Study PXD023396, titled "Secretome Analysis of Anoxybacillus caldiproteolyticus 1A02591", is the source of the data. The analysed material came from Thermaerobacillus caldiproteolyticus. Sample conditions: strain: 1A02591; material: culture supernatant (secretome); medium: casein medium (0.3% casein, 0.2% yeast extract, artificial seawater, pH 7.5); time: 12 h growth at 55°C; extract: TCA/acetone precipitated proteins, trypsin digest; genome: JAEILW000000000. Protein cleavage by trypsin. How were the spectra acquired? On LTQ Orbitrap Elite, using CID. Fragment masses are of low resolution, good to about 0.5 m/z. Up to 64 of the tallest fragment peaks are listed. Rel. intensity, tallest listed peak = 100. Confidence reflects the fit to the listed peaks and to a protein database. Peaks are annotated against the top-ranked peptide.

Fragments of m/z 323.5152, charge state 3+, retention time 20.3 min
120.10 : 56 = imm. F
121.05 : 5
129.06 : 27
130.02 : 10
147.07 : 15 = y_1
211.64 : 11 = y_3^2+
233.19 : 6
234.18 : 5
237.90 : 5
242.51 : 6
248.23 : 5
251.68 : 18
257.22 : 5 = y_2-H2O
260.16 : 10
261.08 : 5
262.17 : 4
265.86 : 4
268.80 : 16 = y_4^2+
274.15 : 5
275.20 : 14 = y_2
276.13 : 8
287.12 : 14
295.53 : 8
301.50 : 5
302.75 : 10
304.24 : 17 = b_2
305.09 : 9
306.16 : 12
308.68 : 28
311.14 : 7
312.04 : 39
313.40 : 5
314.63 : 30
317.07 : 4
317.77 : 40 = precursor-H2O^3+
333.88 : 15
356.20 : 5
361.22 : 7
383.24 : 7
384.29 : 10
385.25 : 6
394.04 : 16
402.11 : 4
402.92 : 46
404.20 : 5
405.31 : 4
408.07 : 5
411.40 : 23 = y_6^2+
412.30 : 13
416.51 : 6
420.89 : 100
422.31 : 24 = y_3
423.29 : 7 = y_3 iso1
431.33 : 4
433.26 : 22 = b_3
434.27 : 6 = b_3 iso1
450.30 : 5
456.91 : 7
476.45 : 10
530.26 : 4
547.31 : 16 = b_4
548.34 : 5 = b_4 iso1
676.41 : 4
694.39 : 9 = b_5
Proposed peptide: FRENFKK
Chance of being right: 0.99
Next best: none
Modifications: none | Formula: C45H69N13O11 | Precursor mass error: -0.2 ppm | Explained intensity: 33% | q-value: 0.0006 | Precursor neutral mass: 967.524 Da | Order taken from the database: none